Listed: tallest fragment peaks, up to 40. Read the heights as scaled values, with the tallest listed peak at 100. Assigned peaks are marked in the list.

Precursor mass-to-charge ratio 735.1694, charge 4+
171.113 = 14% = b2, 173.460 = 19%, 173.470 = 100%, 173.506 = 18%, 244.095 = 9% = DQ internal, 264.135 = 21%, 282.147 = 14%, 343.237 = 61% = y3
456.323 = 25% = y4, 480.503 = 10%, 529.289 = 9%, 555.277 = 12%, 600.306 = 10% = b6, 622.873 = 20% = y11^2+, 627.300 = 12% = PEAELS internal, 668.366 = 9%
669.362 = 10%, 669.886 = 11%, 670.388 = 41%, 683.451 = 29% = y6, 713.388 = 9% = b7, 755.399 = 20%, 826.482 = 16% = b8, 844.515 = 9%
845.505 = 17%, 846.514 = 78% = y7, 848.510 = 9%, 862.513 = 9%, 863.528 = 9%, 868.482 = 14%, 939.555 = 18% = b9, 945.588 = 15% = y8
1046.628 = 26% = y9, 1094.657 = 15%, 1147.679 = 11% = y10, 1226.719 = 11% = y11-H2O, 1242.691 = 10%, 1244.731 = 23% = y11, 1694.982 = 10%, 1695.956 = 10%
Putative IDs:
- AVDQSVLLLKPEAELSPTTVYNLLPVK [0.99]
Calculated monoisotopic mass: 2936.6474 Da; Cleavages seen: 13 of 26; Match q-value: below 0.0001; Order not shown by the fragments: A1-V2, D3-V6, K10-S16, N22-L23, P25-K27

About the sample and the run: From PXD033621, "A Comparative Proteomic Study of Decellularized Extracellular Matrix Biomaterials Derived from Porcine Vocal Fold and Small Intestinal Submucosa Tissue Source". The sample is from Sus scrofa. Proteolytic enzyme: trypsin. Source instrument: Orbitrap Fusion.